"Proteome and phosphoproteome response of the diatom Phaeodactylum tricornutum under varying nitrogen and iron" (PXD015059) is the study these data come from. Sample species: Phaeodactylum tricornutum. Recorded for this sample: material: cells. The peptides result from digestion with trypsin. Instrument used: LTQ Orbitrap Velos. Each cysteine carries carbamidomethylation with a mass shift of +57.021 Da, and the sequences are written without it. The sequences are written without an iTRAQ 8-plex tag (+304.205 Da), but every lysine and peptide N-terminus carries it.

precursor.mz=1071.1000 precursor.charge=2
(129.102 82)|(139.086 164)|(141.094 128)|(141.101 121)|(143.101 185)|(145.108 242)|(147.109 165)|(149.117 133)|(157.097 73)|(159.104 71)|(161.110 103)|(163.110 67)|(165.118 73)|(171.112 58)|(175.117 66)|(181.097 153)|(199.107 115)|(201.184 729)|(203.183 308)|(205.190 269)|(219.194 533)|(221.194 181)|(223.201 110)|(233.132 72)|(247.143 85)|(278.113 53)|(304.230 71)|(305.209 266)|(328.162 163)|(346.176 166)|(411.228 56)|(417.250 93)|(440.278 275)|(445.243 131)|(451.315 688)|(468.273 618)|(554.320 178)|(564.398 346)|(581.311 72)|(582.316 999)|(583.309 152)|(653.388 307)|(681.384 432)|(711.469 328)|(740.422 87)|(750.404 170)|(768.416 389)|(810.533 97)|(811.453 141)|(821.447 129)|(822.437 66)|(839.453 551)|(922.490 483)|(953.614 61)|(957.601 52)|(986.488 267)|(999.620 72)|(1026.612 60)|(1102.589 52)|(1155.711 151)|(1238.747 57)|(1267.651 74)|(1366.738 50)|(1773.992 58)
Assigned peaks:
- 171.112: PT-28 internal
- 181.097: PT-18 internal
- 199.107: PT internal
- 247.143: FV internal
- 305.209: whole tag
- 328.162: PTF-18 internal
- 346.176: PTF internal
- 440.278: a1
- 445.243: PTFV internal
- 451.315: y1
- 468.273: b1
- 554.320: a2
- 564.398: y2
- 582.316: b2
- 653.388: a3
- 681.384: b3
- 711.469: y3
- 740.422: a4
- 750.404: b4-18
- 768.416: b4
- 810.533: y4
- 811.453: a5
- 821.447: b5-18
- 839.453: b5
- 922.490: b6-64
- 957.601: y5
- 986.488: b6
- 1155.711: y7
- 1238.747: y8-64
- 1267.651: b9-64
Match: YNVSAM(ox)PTFVFLK
Match confidence: 99%
Not ruled out: none
PTMs: oxidation on M6
Monoisotopic mass: 2140.1852 Da
Intensity explained: 62%
Protein match: Thioredoxin domain-containing protein (PTTT1_LOCUS42592, A0A8J9TB61)
Observed mass: 2140.185 Da